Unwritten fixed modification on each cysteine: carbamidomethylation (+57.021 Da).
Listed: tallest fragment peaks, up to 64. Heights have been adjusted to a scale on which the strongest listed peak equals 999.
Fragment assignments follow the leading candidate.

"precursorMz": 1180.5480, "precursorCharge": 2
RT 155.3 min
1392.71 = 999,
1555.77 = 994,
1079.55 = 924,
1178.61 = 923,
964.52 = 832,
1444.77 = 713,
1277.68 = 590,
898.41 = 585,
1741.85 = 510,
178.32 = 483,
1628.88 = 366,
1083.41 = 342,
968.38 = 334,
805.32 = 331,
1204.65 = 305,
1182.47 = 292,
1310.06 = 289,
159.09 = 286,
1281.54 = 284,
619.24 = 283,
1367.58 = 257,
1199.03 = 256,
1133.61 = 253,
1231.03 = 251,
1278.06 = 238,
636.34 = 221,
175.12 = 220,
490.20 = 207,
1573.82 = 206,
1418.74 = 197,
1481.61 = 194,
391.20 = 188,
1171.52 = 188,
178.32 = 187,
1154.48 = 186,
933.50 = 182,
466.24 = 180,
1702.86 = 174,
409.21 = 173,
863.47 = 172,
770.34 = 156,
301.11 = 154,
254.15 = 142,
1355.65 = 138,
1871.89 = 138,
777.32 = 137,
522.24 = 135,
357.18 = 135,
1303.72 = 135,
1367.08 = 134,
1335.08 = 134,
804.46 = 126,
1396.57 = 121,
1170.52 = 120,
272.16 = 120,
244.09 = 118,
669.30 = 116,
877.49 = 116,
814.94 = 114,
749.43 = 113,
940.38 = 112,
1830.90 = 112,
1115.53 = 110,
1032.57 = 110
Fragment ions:
| m/z | ion |
|---|---|
| 175.12 | y1 +R |
| 636.34 | y5 |
| 749.43 | y6 +L |
| 863.47 | y7 +N |
| 964.52 | y8 +T |
| 1079.55 | y9 +D |
| 1178.61 | y10 +V |
| 1277.68 | y11 +V |
| 1392.71 | y12 +D |
| 1555.77 | y13 +Y |
| 1741.85 | y14 +W |
| 490.20 | b4 |
| 619.24 | b5 +E |
| 805.32 | b6 +W |
| 968.38 | b7 +Y |
| 1083.41 | b8 +D |
| 1182.47 | b9 +V |
| 1281.54 | b10 +V |
| 1396.57 | b11 +D |
| 777.32 | a6 |
| 940.38 | a7 |
| 1154.48 | a9 |
| 159.09 | Imm-W |
Sequences that fit: {"MKDDEWYDVVDTNLNSLFR": "99%"}
PTMs: none
Formula: C104H154N26O35S
Precursor mass error: +1.0 ppm
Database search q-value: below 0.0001

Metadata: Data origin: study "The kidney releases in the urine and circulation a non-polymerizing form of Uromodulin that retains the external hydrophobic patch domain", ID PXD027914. Digestion: trypsin. The method of fragmentation was HCD.